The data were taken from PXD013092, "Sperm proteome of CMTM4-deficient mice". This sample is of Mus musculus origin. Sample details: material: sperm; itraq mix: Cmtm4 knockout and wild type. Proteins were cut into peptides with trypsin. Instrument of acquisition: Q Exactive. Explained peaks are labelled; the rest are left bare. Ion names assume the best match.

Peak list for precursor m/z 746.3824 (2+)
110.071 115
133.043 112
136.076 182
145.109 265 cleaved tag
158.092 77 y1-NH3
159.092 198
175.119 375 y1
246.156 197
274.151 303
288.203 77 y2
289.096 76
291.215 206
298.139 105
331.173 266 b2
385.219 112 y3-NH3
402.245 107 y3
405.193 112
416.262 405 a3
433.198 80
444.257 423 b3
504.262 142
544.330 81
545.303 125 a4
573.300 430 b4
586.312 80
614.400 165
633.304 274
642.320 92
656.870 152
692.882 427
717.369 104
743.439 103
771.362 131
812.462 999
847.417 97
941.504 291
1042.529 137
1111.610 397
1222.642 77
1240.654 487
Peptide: [iTRAQ4plex]-ADLEM[Oxidation]QIENLR
Reliability: 85%
Runners-up: something else [15%]
Chemical formula: C59[13C]3H106N17[15N]O22S
Theoretical neutral mass: 1490.7521 Da
Matched intensity: 31%
Backbone bonds with an ion: 6 of 10
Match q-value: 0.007
Neutral mass: 1490.750 Da
Stretches of unproven order: A1-D2, M5-E8